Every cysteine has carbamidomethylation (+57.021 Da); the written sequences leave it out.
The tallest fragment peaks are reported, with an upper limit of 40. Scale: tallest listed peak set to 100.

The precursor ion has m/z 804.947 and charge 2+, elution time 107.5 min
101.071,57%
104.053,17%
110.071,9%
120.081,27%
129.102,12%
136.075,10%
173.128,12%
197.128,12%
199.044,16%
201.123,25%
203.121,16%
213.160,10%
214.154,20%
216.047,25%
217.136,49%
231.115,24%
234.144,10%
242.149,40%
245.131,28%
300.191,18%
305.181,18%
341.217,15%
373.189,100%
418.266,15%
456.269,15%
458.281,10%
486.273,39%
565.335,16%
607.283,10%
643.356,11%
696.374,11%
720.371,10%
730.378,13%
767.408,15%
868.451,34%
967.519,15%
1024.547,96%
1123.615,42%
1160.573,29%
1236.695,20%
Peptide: MLQLVGVTAMFIASK (confidence 99%)
Modifications: none; Formula: C73H125N17O19S2; Theoretical neutral mass: 1607.8779 Da; Protein: G2/mitotic-specific cyclin-B1 (CCNB1, P14635); Observed mass: 1607.879 Da; Order not fixed by the main ion series: M1-L2, S14-K15
Annotation: 101.07 (immonium Q); 104.05 (immonium M); 120.08 (immonium F); 129.10 (y1-H2O); 173.13 (internal VT-CO); 201.12 (internal VT); 213.16 (internal LV); 214.15 (internal LQ-CO); 217.14 (a2); 234.14 (y2); 242.15 (internal LQ); 245.13 (b2); 305.18 (y3); 341.22 (internal QLV); 373.19 (b3); 418.27 (y4); 458.28 (a4); 486.27 (b4); 565.34 (y5); 696.37 (y6); 767.41 (y7); 868.45 (y8); 967.52 (y9); 1024.55 (y10); 1123.62 (y11); 1236.70 (y12)

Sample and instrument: Origin (species): Homo sapiens. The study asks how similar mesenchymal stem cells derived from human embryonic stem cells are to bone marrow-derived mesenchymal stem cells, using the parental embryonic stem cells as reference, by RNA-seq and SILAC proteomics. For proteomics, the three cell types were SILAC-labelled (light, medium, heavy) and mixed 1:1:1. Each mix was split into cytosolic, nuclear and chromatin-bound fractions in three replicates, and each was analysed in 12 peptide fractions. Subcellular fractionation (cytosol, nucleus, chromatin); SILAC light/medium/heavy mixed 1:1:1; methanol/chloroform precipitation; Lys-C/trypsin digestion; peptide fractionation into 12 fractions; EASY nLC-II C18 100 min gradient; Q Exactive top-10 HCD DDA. Experimental condition: material: cultured cells; method: SILAC triplex (light, medium, heavy), Q Exactive HCD DDA; mixed cell types: embryonic stem cells, embryonic stem cell-derived MSC, bone marrow-derived MSC; extract: nuclear protein fraction; fraction: 12. The digesting enzyme was trypsin. Peptide fragmentation: HCD.